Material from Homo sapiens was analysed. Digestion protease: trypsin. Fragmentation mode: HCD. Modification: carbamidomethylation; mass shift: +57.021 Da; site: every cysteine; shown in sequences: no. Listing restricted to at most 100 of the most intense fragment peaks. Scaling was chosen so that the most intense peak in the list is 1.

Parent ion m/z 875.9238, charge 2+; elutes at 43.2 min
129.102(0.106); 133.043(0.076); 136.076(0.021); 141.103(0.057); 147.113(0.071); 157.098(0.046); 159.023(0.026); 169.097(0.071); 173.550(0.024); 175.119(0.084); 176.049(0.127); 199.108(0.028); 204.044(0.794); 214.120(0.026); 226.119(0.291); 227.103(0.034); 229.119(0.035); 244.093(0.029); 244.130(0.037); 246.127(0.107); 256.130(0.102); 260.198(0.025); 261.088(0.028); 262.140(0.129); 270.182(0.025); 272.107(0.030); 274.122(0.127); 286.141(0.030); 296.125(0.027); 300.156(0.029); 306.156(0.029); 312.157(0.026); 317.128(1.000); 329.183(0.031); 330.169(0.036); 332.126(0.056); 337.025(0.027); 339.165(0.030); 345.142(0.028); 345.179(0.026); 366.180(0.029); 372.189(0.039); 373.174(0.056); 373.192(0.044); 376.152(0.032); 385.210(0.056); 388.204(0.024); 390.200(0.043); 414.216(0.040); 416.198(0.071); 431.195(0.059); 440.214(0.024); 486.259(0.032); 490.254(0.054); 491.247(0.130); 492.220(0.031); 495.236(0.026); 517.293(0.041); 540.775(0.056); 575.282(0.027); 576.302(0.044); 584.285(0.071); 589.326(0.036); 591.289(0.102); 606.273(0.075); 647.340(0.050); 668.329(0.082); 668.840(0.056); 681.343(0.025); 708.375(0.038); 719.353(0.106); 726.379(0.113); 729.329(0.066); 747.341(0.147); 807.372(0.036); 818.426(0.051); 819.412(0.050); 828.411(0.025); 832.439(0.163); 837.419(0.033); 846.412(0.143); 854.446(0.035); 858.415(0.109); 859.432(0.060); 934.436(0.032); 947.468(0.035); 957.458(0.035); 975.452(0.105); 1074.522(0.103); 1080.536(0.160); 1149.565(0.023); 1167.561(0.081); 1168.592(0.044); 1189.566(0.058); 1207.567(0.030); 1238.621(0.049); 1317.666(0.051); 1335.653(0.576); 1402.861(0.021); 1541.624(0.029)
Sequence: [+43.0058]-CLVPASPEQHVEVDK
Certainty: near certain, 99%
Chemical formula: C74H119N21O26S
Mass error: -1.4 ppm
Share of listed intensity explained: 54%
Bond coverage: 11 of 14
Protein: Rho GTPase-activating protein 4 (ARHGAP4, P98171)
Location: 855-869
Residues whose order the peaks leave open: P4-A5, P7-E8, E12-V13
What each peak is:
129.102: y1-18
133.043: Imm-C(cam)
141.103: internal PA-28
147.113: y1
169.097: internal PA
176.049: a1
199.108: internal PE-28
204.044: b1
227.103: internal PE
229.119: internal VE
244.130: y2-18
256.130: internal PAS
262.140: y2
317.128: b2
366.180: internal HVE
388.204: a3
416.198: b3
490.254: y4
492.220: internal PEQH
495.236: b4-18
540.775: y9(2+)
575.282: y10-18(2+)
584.285: b5
589.326: y5
591.289: internal PEQHV
668.329: y12(2+)
708.375: y6-18
726.379: y6
837.419: y7-17
854.446: y7
1080.536: y9
1149.565: y10-18
1167.561: y10
1335.653: y12